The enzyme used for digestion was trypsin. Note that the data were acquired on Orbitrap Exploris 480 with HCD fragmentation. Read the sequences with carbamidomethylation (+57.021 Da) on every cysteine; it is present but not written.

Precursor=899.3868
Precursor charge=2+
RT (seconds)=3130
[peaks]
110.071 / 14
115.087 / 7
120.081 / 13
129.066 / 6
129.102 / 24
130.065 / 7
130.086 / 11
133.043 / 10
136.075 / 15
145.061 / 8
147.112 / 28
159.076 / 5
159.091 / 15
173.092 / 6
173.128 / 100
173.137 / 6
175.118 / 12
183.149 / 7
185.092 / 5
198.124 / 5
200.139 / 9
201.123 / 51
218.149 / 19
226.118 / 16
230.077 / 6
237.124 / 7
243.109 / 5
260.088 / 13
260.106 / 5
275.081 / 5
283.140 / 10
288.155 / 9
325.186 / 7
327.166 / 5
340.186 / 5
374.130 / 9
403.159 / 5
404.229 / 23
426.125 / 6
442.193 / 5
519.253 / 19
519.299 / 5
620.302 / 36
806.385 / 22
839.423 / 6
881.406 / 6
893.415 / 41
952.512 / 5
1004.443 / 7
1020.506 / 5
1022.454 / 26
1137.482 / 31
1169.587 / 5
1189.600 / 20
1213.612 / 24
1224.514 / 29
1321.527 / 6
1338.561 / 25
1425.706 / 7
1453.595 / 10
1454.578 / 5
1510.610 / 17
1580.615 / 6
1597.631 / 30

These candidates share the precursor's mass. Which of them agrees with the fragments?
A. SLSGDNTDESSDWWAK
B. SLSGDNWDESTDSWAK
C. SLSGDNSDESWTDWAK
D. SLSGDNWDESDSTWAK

The peptide is SLSGDNSDESWTDWAK (C). Ion types: b and y; matched: 11 for A, 11 for B, 17 for C and 11 for D.

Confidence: 0.90
Explained peaks:
129.102 y1-H2O
130.086 y1-NH3
145.061 internal SG
147.112 y1
159.091 W immonium
173.128 a2
200.139 y2-H2O
201.123 b2
218.149 y2
230.077 internal DN
260.088 internal SGD
288.155 b3
327.166 b4-H2O
374.130 internal SGDN
403.159 internal ESW
404.229 y3
442.193 b5-H2O
519.253 y4
620.302 y5
806.385 y6
893.415 y7
1004.443 y8-H2O
1022.454 y8
1137.482 y9
1224.514 y10
1321.527 y11-NH3
1338.561 y11
1453.595 y12
1510.610 y13
1580.615 b14
1597.631 y14